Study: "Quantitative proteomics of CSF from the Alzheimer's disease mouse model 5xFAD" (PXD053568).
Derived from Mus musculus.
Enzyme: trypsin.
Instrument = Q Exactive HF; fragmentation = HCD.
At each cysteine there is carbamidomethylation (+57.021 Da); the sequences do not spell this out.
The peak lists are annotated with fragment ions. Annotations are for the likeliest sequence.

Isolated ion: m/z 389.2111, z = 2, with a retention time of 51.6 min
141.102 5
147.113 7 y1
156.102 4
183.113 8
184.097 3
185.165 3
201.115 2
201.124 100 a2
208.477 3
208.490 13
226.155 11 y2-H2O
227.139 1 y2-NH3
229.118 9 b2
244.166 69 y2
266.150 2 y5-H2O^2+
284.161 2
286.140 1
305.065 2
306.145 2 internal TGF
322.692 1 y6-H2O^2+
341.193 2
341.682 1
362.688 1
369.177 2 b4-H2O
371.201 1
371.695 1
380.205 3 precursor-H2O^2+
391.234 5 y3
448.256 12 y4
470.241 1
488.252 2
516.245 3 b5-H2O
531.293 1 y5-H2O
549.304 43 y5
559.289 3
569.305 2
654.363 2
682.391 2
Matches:
#1 DLTGFPK (prob. 0.99)
Precursor error: +1.0 ppm
Matched intensity: 81%
Backbone bonds with an ion: 5 of 6
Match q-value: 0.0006